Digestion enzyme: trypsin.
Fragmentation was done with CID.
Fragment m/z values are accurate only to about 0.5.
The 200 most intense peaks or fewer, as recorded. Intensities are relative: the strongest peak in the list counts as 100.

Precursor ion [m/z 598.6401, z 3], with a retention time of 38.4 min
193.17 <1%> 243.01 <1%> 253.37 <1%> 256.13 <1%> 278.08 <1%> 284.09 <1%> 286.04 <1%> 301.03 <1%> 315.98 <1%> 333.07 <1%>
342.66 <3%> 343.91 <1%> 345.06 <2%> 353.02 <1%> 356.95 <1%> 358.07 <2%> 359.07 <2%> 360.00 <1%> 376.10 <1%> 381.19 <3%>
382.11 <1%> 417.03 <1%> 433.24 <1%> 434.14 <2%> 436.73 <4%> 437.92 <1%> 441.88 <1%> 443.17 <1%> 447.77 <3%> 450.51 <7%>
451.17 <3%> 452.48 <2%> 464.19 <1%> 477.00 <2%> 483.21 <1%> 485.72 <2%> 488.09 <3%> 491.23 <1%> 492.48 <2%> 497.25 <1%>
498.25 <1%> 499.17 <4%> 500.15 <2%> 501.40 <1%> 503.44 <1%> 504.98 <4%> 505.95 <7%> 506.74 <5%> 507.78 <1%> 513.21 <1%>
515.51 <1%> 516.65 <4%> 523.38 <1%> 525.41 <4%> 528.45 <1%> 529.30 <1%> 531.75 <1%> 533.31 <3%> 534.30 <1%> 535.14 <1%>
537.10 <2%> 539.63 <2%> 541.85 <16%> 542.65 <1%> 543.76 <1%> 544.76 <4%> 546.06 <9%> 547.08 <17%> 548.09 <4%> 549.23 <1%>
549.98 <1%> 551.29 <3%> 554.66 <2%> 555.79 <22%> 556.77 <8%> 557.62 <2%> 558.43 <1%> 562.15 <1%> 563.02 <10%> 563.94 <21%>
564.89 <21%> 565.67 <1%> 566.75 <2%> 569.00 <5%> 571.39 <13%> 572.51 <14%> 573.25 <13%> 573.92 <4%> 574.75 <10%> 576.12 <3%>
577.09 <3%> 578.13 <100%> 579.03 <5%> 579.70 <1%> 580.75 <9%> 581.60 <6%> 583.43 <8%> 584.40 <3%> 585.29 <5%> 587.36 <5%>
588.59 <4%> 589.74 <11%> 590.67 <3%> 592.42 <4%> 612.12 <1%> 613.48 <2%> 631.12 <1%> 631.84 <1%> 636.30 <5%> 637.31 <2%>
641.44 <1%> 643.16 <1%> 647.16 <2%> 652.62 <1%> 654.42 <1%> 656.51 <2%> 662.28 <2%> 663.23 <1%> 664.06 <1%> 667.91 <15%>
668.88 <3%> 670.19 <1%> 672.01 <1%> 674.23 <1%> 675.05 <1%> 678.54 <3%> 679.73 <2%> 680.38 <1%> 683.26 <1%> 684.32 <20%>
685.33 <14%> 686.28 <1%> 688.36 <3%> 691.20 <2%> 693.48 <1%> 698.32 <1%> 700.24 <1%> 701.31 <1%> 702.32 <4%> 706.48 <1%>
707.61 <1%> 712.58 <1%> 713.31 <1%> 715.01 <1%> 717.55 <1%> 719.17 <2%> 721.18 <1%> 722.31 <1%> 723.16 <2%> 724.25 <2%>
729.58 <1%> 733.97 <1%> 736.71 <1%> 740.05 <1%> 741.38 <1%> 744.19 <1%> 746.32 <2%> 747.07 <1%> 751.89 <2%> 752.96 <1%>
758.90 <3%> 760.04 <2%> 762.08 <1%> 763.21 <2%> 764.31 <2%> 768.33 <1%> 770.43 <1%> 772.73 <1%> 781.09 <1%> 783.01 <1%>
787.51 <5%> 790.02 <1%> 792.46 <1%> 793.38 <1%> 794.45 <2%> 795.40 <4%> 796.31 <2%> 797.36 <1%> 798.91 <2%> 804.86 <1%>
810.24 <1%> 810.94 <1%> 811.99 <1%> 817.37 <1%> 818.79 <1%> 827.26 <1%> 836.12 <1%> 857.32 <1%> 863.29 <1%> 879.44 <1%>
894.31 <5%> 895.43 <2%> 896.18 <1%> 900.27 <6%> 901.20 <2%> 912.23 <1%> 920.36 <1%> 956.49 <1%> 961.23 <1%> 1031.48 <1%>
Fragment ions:
587.36 y5
684.32 y6
447.77 y8++
758.90 y13++
787.51 y14++
763.21 b6
900.27 b7
555.79 b9++
901.20 b7 iso1
Call: [Carbamidomethyl]-YGAHNYHPLPVALER, favoured, 70% or YGAH[Carbamidomethyl]NYHPLPVALER, outside chance, 10%
Measured neutral mass: 1792.898 Da